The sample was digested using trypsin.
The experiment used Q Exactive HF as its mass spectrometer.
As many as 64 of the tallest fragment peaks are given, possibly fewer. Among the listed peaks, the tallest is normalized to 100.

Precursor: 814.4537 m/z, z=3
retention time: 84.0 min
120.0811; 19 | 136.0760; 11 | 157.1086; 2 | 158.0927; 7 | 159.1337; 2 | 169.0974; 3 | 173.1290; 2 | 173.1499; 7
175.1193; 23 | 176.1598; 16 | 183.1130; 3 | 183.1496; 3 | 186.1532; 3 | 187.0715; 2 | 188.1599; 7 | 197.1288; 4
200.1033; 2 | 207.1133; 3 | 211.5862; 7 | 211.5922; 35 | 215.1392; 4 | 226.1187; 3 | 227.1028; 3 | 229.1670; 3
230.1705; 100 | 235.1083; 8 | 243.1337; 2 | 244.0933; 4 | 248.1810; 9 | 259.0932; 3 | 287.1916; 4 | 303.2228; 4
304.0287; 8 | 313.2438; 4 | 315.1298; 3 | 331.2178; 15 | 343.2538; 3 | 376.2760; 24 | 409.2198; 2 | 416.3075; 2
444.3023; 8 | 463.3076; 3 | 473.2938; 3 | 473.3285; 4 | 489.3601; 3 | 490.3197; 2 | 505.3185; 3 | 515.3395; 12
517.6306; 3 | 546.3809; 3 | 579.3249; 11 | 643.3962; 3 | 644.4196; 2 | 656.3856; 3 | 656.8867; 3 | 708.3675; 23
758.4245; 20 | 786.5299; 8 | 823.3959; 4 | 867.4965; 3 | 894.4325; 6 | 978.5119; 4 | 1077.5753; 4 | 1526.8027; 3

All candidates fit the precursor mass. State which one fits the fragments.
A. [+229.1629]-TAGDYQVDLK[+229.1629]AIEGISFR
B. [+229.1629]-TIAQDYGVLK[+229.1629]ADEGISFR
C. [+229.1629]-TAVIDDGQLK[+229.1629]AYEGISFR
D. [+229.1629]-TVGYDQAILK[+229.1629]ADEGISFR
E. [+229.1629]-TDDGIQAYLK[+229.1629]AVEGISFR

Answer: B

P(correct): 99%
Peak assignments:
230.17  whole tag
708.37  y6+
175.12  y1+
758.42  b5+
120.08  immonium F
331.22  b1+
515.34  b3+
579.32  y5+
136.08  immonium Y
444.30  b2+
158.09  y1-NH3+
894.43  y8+
978.51  b7+
823.40  y7+
303.22  a1+
1077.58  b8+
867.50  b12++
315.13  int(AQD)
643.40  b4+
416.31  a2+
157.11  y1-H2O+
409.22  y3+